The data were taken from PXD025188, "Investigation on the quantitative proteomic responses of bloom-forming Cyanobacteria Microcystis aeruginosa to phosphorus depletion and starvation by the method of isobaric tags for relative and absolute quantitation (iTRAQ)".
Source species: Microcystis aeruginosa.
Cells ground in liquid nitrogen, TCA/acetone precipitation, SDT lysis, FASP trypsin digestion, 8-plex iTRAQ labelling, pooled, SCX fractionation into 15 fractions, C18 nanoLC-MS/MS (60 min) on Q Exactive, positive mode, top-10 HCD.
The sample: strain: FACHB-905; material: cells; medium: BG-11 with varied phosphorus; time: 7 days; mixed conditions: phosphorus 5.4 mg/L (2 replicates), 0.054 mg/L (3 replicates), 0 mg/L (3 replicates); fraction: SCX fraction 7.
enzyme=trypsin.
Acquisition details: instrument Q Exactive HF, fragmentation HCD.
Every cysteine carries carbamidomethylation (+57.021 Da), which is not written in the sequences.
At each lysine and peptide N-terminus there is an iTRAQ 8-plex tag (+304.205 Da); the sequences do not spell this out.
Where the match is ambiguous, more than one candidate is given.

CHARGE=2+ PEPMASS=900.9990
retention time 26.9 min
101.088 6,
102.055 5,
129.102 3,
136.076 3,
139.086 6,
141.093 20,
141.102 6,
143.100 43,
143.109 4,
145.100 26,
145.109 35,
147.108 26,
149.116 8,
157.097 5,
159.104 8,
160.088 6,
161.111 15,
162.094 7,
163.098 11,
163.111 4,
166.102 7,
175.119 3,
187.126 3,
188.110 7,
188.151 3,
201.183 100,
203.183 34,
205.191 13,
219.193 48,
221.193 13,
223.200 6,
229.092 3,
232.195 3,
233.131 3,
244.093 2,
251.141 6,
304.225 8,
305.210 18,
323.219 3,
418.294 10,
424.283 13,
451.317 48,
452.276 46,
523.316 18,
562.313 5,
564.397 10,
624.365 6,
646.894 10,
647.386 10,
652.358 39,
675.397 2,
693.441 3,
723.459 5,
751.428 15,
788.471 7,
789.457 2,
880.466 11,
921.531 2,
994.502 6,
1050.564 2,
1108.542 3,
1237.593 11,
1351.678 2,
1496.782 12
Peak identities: y1 +K = 451.317, y2 +I = 564.397, y3 +E = 693.441, y5 +NN = 921.531, y6 +E = 1050.564, b1 +F = 452.276, b2 +A = 523.316, b3 +E = 652.358, b4 +V = 751.428, b5 +E = 880.466, b6 +N = 994.502, b7 +N = 1108.542, b8 +E = 1237.593, y4-H2O = 789.457, a1 = 424.283, a3 = 624.365, imm. E = 102.055, whole tag = 305.210
First choice: FAEVENNEIK
Match confidence: very strong, 99%
Formula: C66[13C]14H129N19[15N]2O25 | Theoretical neutral mass: 1799.9879 Da | Cleavages seen: 9 of 9 | Measured neutral mass: 1799.983 Da | Specificity: one end was not made by the enzyme | Order taken from the database: none